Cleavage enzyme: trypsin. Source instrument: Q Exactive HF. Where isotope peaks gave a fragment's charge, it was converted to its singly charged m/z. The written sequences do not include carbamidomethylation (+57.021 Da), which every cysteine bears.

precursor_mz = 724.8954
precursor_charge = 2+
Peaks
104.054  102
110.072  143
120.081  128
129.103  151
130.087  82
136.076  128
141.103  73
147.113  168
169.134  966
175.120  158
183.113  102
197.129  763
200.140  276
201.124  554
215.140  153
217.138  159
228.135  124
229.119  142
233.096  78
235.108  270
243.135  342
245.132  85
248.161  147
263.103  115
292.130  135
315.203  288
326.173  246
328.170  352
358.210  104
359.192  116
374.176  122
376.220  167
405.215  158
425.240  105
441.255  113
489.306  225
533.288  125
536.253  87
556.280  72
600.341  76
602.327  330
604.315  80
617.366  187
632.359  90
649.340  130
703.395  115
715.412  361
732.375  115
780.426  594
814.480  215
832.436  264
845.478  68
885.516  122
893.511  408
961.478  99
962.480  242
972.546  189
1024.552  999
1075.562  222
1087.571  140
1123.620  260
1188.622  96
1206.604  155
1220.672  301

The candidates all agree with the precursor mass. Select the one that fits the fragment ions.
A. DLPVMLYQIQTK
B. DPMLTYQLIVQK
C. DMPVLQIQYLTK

The answer is A. The matched b and y ions number 15 for A, 3 for B and 4 for C.

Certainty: 0.99
Peak labels: 104.054 is imm(M); 129.103 is y(1)-H2O; 130.087 is y(1)-NH3; 136.076 is imm(Y); 147.113 is y(1); 169.134 is int. PV-CO; 197.129 is int. PV; 201.124 is a(2); 217.138 is int. ML-CO; 229.119 is b(2); 245.132 is int. ML; 248.161 is y(2); 292.130 is int. YQ; 326.173 is b(3); 328.170 is int. PVM; 358.210 is y(3)-H2O; 359.192 is y(3)-NH3; 376.220 is y(3); 405.215 is int. LYQ; 425.240 is b(4); 441.255 is int. LPVM; 489.306 is y(4); 536.253 is int. MLYQ; 556.280 is b(5); 600.341 is y(5)-NH3; 602.327 is y(10)-NH3²⁺; 604.315 is int. PVMLY; 617.366 is y(5); 732.375 is int. PVMLYQ; 780.426 is y(6); 832.436 is b(7); 893.511 is y(7); 1024.552 is y(8); 1123.620 is y(9); 1220.672 is y(10)